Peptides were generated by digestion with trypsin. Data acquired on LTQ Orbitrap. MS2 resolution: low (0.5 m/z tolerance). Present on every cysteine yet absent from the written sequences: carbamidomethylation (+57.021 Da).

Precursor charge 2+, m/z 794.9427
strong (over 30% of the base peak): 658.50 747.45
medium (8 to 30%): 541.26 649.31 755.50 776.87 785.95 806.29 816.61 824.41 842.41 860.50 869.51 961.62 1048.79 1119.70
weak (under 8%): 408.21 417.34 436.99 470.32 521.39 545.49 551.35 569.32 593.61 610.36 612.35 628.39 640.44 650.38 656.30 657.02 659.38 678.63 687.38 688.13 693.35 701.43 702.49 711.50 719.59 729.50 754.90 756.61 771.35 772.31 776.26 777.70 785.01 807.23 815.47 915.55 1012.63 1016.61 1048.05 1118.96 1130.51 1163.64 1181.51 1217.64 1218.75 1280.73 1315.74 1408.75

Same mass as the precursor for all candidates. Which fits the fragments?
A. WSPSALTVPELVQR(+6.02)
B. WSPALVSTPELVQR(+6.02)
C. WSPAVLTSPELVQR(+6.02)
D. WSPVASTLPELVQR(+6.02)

D fits best. b and y ions matched: 13 for A, 13 for B, 17 for C and 21 for D.

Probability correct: 0.99
Annotated peaks: [(747.45, "y6"), (658.50, "y12^2+"), (842.41, "b8"), (1048.79, "y9"), (824.41, "b8-H2O"), (860.50, "y7"), (785.95, "prec-H2O^2+"), (1119.70, "y10"), (961.62, "y8"), (541.26, "b5"), (649.31, "y12-H2O^2+"), (1315.74, "y12"), (521.39, "y4"), (408.21, "y3"), (1181.51, "b11"), (1280.73, "b12"), (610.36, "b6-H2O"), (628.39, "b6"), (650.38, "y5"), (1408.75, "b13"), (1163.64, "b11-H2O"), (470.32, "b4")]